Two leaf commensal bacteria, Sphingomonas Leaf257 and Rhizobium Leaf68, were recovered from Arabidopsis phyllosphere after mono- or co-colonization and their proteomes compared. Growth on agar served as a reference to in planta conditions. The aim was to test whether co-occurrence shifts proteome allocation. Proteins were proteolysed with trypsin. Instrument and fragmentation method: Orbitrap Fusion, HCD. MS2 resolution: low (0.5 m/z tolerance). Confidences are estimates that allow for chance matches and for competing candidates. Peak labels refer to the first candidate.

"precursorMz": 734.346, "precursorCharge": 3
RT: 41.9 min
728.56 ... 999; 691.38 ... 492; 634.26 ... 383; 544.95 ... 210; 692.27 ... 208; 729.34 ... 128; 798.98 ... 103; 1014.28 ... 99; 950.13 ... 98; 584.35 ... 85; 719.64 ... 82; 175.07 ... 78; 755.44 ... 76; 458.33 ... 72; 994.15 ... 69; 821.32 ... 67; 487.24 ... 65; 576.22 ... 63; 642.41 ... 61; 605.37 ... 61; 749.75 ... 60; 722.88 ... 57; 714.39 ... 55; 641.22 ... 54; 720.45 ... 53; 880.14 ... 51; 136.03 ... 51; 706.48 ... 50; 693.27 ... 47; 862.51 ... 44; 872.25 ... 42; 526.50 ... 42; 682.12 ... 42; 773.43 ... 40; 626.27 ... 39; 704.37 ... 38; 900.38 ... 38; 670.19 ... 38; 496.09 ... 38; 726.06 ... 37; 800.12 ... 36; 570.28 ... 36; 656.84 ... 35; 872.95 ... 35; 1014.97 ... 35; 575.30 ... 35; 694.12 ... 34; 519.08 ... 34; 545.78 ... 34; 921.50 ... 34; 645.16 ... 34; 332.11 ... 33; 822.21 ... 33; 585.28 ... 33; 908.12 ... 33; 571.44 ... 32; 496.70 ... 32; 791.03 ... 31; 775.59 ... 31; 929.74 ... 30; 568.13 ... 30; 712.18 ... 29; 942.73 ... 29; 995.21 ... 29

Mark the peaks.
  175.07 y1
  821.32 y8
  634.26 y16 3+
  704.37 b6
  544.95 b9 2+
  626.27 b10 2+
  755.44 b12 2+
  921.50 b16 2+
  1014.28 b18 2+
  798.98 b13 2+ or y14 2+
  728.56 precursor-H2O 3+
  136.03 imm. Y
  822.21 y8 iso1

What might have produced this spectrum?
EGDRFVLRDYEESGSTGQR, probability 0.99

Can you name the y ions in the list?
y1, y8 and y16.

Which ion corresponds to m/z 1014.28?
That's b18 2+ at m/z 1014.28, in other words the first 18 residues (EGDRFVLRDYEESGSTGQ), charge 2+.